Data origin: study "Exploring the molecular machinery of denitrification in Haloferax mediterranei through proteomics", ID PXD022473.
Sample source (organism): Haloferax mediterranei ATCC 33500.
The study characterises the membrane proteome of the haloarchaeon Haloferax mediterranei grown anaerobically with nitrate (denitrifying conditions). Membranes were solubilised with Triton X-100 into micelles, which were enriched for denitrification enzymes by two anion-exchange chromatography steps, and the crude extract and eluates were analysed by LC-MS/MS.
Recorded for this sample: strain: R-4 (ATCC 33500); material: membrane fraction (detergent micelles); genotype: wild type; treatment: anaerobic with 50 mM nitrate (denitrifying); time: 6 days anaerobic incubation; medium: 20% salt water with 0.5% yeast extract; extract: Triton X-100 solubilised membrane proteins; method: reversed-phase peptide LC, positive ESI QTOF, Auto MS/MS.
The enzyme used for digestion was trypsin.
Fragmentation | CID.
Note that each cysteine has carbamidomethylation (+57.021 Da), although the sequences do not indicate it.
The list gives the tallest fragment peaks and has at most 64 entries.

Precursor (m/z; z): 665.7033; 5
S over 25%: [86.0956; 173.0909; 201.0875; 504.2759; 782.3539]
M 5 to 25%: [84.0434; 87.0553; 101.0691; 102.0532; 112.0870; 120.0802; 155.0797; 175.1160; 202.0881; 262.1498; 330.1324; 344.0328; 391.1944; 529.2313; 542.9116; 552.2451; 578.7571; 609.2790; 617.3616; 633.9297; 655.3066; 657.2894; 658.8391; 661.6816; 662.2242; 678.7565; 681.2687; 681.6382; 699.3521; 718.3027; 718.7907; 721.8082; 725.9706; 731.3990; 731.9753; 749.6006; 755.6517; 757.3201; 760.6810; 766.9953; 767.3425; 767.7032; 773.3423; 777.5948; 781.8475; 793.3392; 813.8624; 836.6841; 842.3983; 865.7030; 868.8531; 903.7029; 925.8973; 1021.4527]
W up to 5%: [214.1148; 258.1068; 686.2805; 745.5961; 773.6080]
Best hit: AEEIRQDGQEQADDIIAAAESDAENILESR, carrying a calcium ion in place of two protons (+37.947 Da) at an undetermined site (90%)
Protein match: A-type ATP synthase subunit E (atpE, I3R1C8); Taxon: Haloferax mediterranei; Observed mass: 3323.480 Da
Peak assignments: immonium E-H2O (84.0434) | immonium L/I (86.0956) | immonium N (87.0553) | immonium Q (101.0691) | immonium E (102.0532) | immonium R-NH3 (112.0870) | a2+ (173.0909) | y1+ (175.1160) | b2+ (201.0875) | internal-QE (258.1068) | y2+ (262.1498) | b3+ (330.1324) | y3+ (391.1944) | y4+ (504.2759) | b10++ (578.7571) | y5+ (617.3616) | y12++ (686.2805) | y13++ (721.8082) | y6+ (731.3990) | y14++ (757.3201) | b14++ (793.3392) | y15++ (813.8624) | b7+ (842.3983)